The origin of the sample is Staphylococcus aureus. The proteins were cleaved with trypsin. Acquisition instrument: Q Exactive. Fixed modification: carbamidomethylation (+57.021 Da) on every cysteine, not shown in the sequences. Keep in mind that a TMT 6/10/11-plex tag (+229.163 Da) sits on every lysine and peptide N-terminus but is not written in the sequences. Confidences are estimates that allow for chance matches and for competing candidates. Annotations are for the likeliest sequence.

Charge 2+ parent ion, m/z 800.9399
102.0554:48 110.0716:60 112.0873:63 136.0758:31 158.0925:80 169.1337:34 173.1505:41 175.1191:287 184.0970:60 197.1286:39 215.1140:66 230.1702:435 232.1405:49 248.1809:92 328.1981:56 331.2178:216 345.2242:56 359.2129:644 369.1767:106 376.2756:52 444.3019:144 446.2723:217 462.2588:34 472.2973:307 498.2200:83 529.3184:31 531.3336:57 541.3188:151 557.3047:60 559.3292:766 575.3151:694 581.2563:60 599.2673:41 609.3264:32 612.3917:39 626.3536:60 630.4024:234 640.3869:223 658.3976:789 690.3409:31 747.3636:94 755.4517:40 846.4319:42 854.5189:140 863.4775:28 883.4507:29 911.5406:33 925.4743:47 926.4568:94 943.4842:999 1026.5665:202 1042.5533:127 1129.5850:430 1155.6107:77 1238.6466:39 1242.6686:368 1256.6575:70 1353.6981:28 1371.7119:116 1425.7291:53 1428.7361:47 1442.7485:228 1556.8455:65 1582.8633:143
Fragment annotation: 175.1191 -> y_1 | 232.1405 -> y_2 | 345.2242 -> y_3 | 446.2723 -> y_4 | 575.3151 -> y_5 | 690.3409 -> y_6 | 747.3636 -> y_7 | 846.4319 -> y_8 | 943.4842 -> y_9 | 1042.5533 -> y_10 | 1129.5850 -> y_11 | 1242.6686 -> y_12 | 359.2129 -> b_1 | 472.2973 -> b_2 | 559.3292 -> b_3 | 658.3976 -> b_4 | 755.4517 -> b_5 | 854.5189 -> b_6 | 911.5406 -> b_7 | 1026.5665 -> b_8 | 1155.6107 -> b_9 | 1256.6575 -> b_10 | 158.0925 -> y_1-NH3 | 215.1140 -> y_2-NH3 | 328.1981 -> y_3-NH3 | 557.3047 -> y_5-H2O | 925.4743 -> y_9-H2O | 926.4568 -> y_9-NH3 | 541.3188 -> b_3-H2O | 640.3869 -> b_4-H2O | 1238.6466 -> b_10-H2O | 331.2178 -> a_1 | 444.3019 -> a_2 | 531.3336 -> a_3 | 630.4024 -> a_4 | 169.1337 -> internal VP-CO | 197.1286 -> internal VP | 369.1767 -> internal PVGD | 498.2200 -> internal PVGDE | 599.2673 -> internal PVGDET | 102.0554 -> imm E | 112.0873 -> imm R-NH3 | 230.1702 -> tag ion
Best hit: EISVPVGDETLGR
Conf.: firm
Other contenders: none found
PTMs: only the fixed ones | Bonds covered: 12 of 12 | Source protein: ATP synthase subunit beta (atpD, P63679) | Taxon: Staphylococcus aureus | Stretches of unproven order: none